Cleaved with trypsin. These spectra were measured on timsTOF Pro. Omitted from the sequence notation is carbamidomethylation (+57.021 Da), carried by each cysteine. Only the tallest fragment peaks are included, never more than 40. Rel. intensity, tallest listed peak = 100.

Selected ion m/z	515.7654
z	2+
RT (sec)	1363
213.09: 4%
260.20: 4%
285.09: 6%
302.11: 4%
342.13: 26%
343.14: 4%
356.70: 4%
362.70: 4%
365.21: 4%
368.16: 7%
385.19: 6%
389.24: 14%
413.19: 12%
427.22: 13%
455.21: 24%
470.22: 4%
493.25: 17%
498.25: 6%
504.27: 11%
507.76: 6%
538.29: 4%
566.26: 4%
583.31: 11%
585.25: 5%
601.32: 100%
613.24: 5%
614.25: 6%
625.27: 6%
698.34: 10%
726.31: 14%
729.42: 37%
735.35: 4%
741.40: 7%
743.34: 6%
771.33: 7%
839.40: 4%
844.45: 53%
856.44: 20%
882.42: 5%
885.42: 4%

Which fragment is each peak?
260.20: y_2 +LK; 389.24: y_3 +E; 504.27: y_4 +D; 601.32: y_5 +P; 729.42: y_6 +K; 365.21: y_6^2; 844.45: y_7 +D; 302.11: b_2 +WD; 771.33: b_6; 583.31: y_5-H2O; 356.70: y_6-NH3^2; 413.19: b_3-NH3; 625.27: b_5-NH3; 743.34: a_6; 213.09: PD internal; 342.13: PDE internal; 455.21: PDEL internal

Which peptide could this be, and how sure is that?
1) WDKPDELK: 0.99

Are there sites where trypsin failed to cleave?
No, none.

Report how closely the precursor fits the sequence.
The calculated m/z is 515.7638, so the error is +3.0 ppm.